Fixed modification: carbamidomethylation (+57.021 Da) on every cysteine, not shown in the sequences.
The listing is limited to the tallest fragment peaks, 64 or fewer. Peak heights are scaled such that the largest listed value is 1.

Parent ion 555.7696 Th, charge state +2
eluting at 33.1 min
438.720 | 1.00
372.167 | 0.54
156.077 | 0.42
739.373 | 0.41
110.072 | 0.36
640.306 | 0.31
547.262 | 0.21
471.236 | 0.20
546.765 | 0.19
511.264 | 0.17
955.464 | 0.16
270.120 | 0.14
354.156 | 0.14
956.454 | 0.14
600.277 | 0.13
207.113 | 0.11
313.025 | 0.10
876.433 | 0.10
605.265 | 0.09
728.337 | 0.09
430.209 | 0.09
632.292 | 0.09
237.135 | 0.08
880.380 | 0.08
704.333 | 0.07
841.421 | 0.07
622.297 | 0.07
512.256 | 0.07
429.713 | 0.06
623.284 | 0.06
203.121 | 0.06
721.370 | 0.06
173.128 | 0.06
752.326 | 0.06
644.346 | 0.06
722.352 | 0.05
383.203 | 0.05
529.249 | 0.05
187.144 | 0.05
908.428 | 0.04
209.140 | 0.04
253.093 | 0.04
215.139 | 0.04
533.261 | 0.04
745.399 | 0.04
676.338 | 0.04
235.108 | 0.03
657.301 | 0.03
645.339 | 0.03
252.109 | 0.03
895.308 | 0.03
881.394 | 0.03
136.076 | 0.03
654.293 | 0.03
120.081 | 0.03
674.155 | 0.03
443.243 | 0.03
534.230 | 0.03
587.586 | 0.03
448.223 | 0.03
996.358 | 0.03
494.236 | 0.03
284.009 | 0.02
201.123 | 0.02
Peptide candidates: {"SFHVEGALNH": 0.99}
Modified residues: none; Molecular formula: C49H71N15O15; Calculated mass: 1109.5254 Da; Precursor mass error: -0.7 ppm; Explained intensity: 80%; Protein's organism: Homo sapiens; Order not fixed by the main ion series: none
Assignments: 110.072: imm(H), 120.081: imm(F), 156.077: y1, 207.113: a2, 209.140: internal HV-CO, 235.108: b2, 237.135: internal HV, 252.109: y2-H2O, 253.093: y2-NH3, 270.120: y2, 354.156: b3-H2O, 372.167: b3, 383.203: y3, 429.713: y8-H2O++, 430.209: y8-NH3++, 438.720: y8++, 443.243: a4, 471.236: b4, 494.236: y5-NH3, 511.264: y5, 512.256: y9++, 546.765: prec-H2O++, 547.262: prec-NH3++, 600.277: b5, 622.297: y6-H2O, 623.284: y6-NH3, 640.306: y6, 657.301: b6, 721.370: y7-H2O, 722.352: y7-NH3, 728.337: b7, 739.373: y7, 841.421: b8, 876.433: y8, 955.464: b9

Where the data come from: The sample was taken from Homo sapiens. Fragmentation was done with HCD.